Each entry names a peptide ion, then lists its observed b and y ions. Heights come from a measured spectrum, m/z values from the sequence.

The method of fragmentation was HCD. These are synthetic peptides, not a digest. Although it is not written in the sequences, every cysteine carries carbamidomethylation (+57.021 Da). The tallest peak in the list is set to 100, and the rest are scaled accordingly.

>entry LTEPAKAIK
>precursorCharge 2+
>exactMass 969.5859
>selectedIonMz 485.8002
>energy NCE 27
Peak|Ion m/z|Relative intensity|assignment
1|627.419|100|y6
2|756.461|56|y7
3|215.139|34|b2
4|429.258|29|y8++
5|857.509|28|y8
6|147.113|12|y1
7|824.488|9|b8
8|378.734|9|y7++
9|314.213|8|y6++
10|711.404|7|b7
11|331.234|4|y3
12|530.366|4|y5
13|344.182|4|b3
14|260.197|2|y2
15|459.329|2|y4
16|512.271|1|b5
END

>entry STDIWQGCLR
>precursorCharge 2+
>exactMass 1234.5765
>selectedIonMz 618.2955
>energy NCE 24
Peak|Ion m/z|Relative intensity|assignment
1|819.393|100|y6
2|304.114|47|b3
3|633.314|46|y5
4|505.255|45|y4
5|417.198|26|b4
6|1047.504|26|y8
7|932.477|13|y7
8|189.087|12|b2
9|603.277|11|b5
10|410.200|9|y6++
11|175.119|5|y1
12|731.336|4|b6
13|448.234|4|y3
14|524.256|3|y8++
15|466.742|3|y7++
16|288.203|3|y2
17|574.779|2|y9++
18|1061.472|1|b9
19|948.388|1|b8
20|788.357|1|b7
END

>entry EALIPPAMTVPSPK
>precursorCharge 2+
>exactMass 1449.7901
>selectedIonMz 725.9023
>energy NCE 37
Peak|Ion m/z|Relative intensity|assignment
1|1024.550|100|y10
2|201.087|89|b2
3|314.171|62|b3
4|512.778|40|y10++
5|428.250|39|y4
6|244.166|27|y2
7|927.497|23|y9
8|569.320|20|y11++
9|464.252|19|y9++
10|830.444|11|y8
11|759.407|9|y7
12|628.366|8|y6
13|147.113|6|y1
14|527.319|6|y5
15|1137.634|4|y11
16|331.198|4|y3
17|427.255|2|b4
END

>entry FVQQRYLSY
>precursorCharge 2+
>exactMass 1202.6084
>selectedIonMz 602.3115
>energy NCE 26
Peak|Ion m/z|Relative intensity|assignment
1|957.479|100|y7
2|269.113|92|y2
3|935.510|66|b7
4|182.081|40|y1
5|247.144|40|b2
6|829.420|36|y6
7|479.243|23|y7++
8|822.426|20|b6
9|1022.542|18|b8
10|701.362|17|y5
11|511.775|13|b8++
12|411.716|13|b6++
13|375.203|12|b3
14|659.362|12|b5
15|1056.547|9|y8
16|468.259|8|b7++
17|503.261|6|b4
18|382.197|5|y3
19|528.777|4|y8++
20|330.185|3|b5++
21|545.261|2|y4
END

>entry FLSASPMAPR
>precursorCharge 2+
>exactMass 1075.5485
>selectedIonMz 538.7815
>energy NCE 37
Peak|Ion m/z|Relative intensity|assignment
1|816.403|100|y8
2|571.302|49|y5
3|729.371|42|y7
4|175.119|29|y1
5|658.334|21|y6
6|261.160|21|b2
7|272.172|11|y2
8|286.155|10|y5++
9|929.487|9|y9
10|348.192|7|b3
11|474.249|6|y4
12|343.209|5|y3
END

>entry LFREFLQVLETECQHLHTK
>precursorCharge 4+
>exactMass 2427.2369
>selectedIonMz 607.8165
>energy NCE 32
Peak|Ion m/z|Relative intensity|assignment
1|698.338|100|y11++
2|641.796|68|y10++
3|577.275|67|y9++
4|934.515|66|b7
5|693.372|61|b5
6|806.456|61|b6
7|747.872|53|y12++
8|248.160|29|y2
9|385.219|27|y3
10|467.761|25|b7++
11|1033.583|22|b8
12|923.452|16|y7
13|498.303|15|y4
14|635.362|14|y5
15|526.751|11|y8++
16|546.303|10|b4
17|1052.494|10|y8
18|1153.542|10|y9
19|147.113|9|y1
20|517.295|9|b8++
21|462.229|9|y7++
22|403.732|9|b6++
23|347.190|8|b5++
24|763.421|7|y6
25|811.901|7|y13++
26|417.261|6|b3
27|261.160|5|b2
28|1282.584|5|y10
29|772.392|4|y18+++
30|465.894|4|y11+++
31|723.369|4|y17+++
32|1395.669|2|y11
33|671.335|1|y16+++
34|273.655|1|b4++
END

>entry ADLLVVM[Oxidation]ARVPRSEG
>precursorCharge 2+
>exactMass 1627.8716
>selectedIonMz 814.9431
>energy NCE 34
Peak|Ion m/z|Relative intensity|assignment
1|300.155|100|b3
2|413.239|52|b4
3|721.911|47|y13++
4|292.114|36|y3
5|545.268|28|y5
6|512.308|23|b5
7|644.336|21|y6
8|187.071|10|b2
9|669.390|10|b12++
10|436.241|9|y8++
11|611.376|9|b6
12|777.427|6|b14++
13|871.474|5|y8
14|800.437|3|y7
15|779.424|3|y14++
END

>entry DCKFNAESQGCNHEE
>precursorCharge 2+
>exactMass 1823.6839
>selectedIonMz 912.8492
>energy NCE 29
Peak|Ion m/z|Relative intensity|assignment
1|960.348|100|y8
2|855.336|94|y14++
3|276.065|76|b2
4|745.257|76|y6
5|551.228|75|b4
6|775.320|74|y13++
7|1274.470|63|y11
8|1160.427|51|y10
9|1089.390|48|y9
10|839.323|46|b14++
11|414.162|46|y3
12|404.160|35|b3
13|774.801|31|b13++
14|1421.539|30|y12
15|665.271|27|b5
16|736.308|26|b6
17|528.205|25|y4
18|865.351|19|b7
19|873.316|18|y7
20|688.236|14|y5
21|1080.442|9|b9
22|952.383|7|b8
23|1411.536|7|b12
24|277.103|3|y2
END

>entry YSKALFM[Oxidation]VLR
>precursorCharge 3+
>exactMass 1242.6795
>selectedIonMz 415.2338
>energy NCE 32
Peak|Ion m/z|Relative intensity|assignment
1|387.271|100|y3
2|175.119|57|y1
3|288.203|55|y2
4|865.496|48|y7
5|534.307|47|y4
6|681.375|31|y5
7|794.459|28|y6
8|450.235|17|b4
9|497.299|14|y8++
10|540.815|14|y9++
11|563.319|13|b5
12|710.387|11|b6
13|251.103|10|b2
14|379.198|5|b3
15|267.657|2|y4++
16|857.423|1|b7
17|194.139|1|y3++
END

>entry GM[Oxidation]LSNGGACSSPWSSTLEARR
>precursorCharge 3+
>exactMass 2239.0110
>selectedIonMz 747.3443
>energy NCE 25
Peak|Ion m/z|Relative intensity|assignment
1|961.942|100|y18++
2|861.405|84|y16++
3|918.426|76|y17++
4|205.064|71|b2
5|1018.484|58|y19++
6|768.865|35|y13++
7|832.894|35|y15++
8|318.148|23|b3
9|804.383|19|y14++
10|688.849|14|y12++
11|405.180|14|b4
12|645.333|8|y11++
13|601.817|8|y10++
14|519.223|3|b5
15|576.245|3|b6
16|175.119|3|y1
17|460.251|2|y8++
18|704.303|2|b8
19|402.257|2|y3
20|416.735|2|y7++
21|553.291|1|y9++
END

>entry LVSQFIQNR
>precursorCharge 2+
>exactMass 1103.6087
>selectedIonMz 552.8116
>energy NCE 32
Peak|Ion m/z|Relative intensity|assignment
1|892.464|100|y7
2|677.373|41|y5
3|213.160|24|b2
4|530.305|22|y4
5|417.220|15|y3
6|805.432|13|y6
7|991.532|7|y8
8|175.119|6|y1
9|289.162|5|y2
10|300.192|2|b3
11|446.735|2|y7++
12|428.250|1|b4
13|575.319|1|b5
14|403.219|1|y6++
15|265.656|1|y4++
END

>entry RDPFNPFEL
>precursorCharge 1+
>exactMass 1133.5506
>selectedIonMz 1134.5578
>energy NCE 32
Peak|Ion m/z|Relative intensity|assignment
1|272.135|100|b2
2|1003.463|41|b8
3|630.299|35|b5
4|505.266|24|y4
5|863.430|16|y7
6|516.257|9|b4
7|874.421|6|b7
8|978.457|4|y8
9|619.309|4|y5
END

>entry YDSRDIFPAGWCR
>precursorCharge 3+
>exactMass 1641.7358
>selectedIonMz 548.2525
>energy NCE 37
Peak|Ion m/z|Relative intensity|assignment
1|746.340|100|y6
2|649.287|76|y5
3|578.250|71|y4
4|637.258|58|b5
5|750.342|38|b6
6|897.410|35|b7
7|373.674|22|y6++
8|175.119|16|y1
9|521.229|9|y3
10|682.830|8|y11++
11|319.132|8|b5++
12|335.150|7|y2
13|522.231|4|b4
14|279.098|4|b2
15|740.344|4|y12++
16|893.409|3|y7
END